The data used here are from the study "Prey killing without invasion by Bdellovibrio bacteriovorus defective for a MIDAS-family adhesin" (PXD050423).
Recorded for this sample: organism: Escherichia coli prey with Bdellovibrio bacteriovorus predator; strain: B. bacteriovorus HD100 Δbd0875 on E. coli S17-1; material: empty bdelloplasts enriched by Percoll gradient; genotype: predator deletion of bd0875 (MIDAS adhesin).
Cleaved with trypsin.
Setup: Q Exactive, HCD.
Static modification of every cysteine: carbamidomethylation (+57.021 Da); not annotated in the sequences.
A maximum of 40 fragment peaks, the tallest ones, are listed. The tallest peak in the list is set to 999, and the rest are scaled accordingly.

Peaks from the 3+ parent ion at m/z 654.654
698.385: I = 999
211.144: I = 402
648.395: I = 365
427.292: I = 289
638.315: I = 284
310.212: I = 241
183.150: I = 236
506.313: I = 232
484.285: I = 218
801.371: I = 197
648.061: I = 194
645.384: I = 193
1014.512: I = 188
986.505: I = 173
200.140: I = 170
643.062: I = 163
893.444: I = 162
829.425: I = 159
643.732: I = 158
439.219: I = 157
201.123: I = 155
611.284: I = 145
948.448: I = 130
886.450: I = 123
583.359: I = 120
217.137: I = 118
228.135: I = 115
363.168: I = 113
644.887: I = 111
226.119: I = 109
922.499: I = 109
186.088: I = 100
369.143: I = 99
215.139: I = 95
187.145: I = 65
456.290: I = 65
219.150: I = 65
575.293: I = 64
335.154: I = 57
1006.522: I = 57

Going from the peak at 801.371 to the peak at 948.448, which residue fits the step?
The spacing of 147.077 matches phenylalanine (F), whose residue mass is 147.068.

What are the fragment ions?
698.385 -> b6; 638.315 -> y5; 484.285 -> b4; 801.371 -> y6; 1014.512 -> b9; 986.505 -> a9; 829.425 -> b7; 439.219 -> y3; 948.448 -> y7; 886.450 -> b8; 583.359 -> b5; 363.168 -> YAQ internal; 456.290 -> a4

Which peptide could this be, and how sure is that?
RDLVVDMGQFYAQYEK (confidence 99%)

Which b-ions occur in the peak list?
b4, b5, b6, b7, b8 and b9.